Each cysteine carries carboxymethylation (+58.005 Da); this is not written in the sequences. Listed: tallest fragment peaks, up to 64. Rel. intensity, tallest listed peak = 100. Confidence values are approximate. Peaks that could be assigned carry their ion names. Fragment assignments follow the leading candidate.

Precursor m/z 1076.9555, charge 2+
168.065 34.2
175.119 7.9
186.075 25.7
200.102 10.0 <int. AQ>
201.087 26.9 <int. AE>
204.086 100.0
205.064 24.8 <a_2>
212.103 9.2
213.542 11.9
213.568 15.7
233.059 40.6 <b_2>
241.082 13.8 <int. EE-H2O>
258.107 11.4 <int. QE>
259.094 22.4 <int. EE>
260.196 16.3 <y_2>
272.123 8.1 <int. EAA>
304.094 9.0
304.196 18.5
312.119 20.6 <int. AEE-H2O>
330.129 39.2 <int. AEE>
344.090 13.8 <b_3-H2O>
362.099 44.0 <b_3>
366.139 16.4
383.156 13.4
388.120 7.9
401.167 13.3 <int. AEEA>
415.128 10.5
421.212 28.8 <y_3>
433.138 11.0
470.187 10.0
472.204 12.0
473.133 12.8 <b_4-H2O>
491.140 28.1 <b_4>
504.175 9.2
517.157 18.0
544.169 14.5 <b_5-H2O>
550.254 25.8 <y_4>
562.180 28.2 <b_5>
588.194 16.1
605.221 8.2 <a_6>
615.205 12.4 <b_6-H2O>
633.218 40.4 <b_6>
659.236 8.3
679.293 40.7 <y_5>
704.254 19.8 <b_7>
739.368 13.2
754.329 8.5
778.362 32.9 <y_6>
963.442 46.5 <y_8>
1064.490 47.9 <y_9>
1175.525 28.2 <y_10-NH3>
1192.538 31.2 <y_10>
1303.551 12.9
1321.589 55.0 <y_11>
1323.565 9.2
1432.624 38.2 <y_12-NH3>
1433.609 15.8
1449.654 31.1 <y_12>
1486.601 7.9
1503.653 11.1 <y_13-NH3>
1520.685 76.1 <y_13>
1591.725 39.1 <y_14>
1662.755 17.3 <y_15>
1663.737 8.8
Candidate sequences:
* CAEEAAAQEQTGQVEECLK	0.99
Modifications: only the fixed ones
Molecular formula: C85H137N23O38S2
Matched intensity: 70%
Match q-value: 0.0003
Neutral mass: 2151.896 Da
Specificity: one end was not made by the enzyme
Order not shown by the fragments: C1-A2, G12-Q13, L18-K19

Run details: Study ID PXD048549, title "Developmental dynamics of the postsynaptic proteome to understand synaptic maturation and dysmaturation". The study covers Callithrix jacchus and Mus musculus. The digest was prepared with trypsin. MS instrument: Q Exactive HF-X | fragmentation: HCD.